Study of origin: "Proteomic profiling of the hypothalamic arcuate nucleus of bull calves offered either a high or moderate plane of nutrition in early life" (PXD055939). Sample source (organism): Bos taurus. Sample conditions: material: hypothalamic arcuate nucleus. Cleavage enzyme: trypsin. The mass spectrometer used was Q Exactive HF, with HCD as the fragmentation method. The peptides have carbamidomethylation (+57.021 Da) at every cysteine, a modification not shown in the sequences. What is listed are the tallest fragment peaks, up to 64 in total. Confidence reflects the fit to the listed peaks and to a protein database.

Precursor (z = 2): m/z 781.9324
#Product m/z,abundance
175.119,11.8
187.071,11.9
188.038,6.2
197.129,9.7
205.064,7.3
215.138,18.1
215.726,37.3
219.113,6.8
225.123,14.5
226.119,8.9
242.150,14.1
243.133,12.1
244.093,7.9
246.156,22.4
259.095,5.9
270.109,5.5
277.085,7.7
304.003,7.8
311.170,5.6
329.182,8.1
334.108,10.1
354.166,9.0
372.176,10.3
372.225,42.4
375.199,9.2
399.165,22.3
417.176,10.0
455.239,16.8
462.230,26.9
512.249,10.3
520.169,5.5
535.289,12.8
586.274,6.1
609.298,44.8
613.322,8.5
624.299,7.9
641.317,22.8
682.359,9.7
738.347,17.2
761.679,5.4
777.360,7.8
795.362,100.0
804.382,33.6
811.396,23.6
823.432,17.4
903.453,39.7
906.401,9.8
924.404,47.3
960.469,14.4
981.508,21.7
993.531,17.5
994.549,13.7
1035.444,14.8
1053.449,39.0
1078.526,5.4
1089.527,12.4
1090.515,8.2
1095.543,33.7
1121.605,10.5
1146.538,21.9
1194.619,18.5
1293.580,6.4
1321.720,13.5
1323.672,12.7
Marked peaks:
  175.119 y1
  823.432 y7
  993.531 y9
  1121.605 y10
  1321.720 y12
  242.150 b2
  329.182 b3
  225.123 b2-NH3
  311.170 b3-H2O
Candidate: LQSLQGIGTDVYLR, probability 0.90
Mods: none
Elemental formula: C69H115N19O22
Monoisotopic mass: 1561.8464 Da
From protein: Branched-chain alpha-ketoacid dehydrogenase kinase (BCKDK, Q2KJG8)
Organism: Bos taurus
Neutral mass: 1561.850 Da
Stretches of unproven order: L1-Q2, G6-I7, G8-L13
Likely interfering peptide: AFVHWYVGEGM(+15.99)EEGEFSEAR, charge 3, m/z 782.68; its peaks: b2 219.113, y2 246.156, y3 375.199, b4 455.239, y4 462.230, y5 609.298, b5 641.317, y6 738.347, y7 795.362, b6 804.382, b7 903.453, y8 924.404, b8 960.469, y9 1053.449, b10 1146.538, b11 1293.580